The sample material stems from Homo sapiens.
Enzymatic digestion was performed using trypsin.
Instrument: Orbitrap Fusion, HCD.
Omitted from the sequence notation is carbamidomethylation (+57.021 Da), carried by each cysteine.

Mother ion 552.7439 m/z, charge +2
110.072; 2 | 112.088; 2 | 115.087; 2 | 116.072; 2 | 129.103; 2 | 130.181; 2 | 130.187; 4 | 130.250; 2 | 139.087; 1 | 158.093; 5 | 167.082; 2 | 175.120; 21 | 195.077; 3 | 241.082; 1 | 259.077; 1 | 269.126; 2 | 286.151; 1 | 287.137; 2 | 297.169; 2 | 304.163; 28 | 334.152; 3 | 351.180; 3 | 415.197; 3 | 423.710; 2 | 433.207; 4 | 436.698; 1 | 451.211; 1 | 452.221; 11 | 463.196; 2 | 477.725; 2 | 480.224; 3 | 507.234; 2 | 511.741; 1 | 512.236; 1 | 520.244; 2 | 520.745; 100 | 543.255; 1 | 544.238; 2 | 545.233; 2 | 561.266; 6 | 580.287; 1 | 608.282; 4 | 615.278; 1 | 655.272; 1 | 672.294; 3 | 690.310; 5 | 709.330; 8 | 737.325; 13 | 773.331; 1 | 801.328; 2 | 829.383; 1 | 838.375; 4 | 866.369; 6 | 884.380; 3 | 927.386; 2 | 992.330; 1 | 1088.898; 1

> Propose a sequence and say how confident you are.
(-17.03)-QM(+15.99)REQEER (firm, 99%)

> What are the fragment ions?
{"175.120": "y1", "304.163": "y2", "433.207": "y3", "561.266": "y4", "690.310": "y5", "423.710": "y6++", "259.077": "b2", "801.328": "b6", "158.093": "y1-NH3", "286.151": "y2-H2O", "287.137": "y2-NH3", "415.197": "y3-H2O", "543.255": "y4-H2O", "544.238": "y4-NH3", "672.294": "y5-H2O", "829.383": "y6-NH3", "195.077": "b2-CH4SO", "351.180": "b3-CH4SO", "480.224": "b4-CH4SO", "608.282": "b5-CH4SO", "737.325": "b6-CH4SO", "866.369": "b7-CH4SO", "773.331": "a6", "520.745": "prec-CH4SO++", "112.088": "Imm-R-NH3"}

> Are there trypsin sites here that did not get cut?
1 (after R3).

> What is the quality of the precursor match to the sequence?
The m/z calculates to 552.7406, so the error is +6.0 ppm.

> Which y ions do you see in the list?
y1, y2, y3, y4, y5 and y6.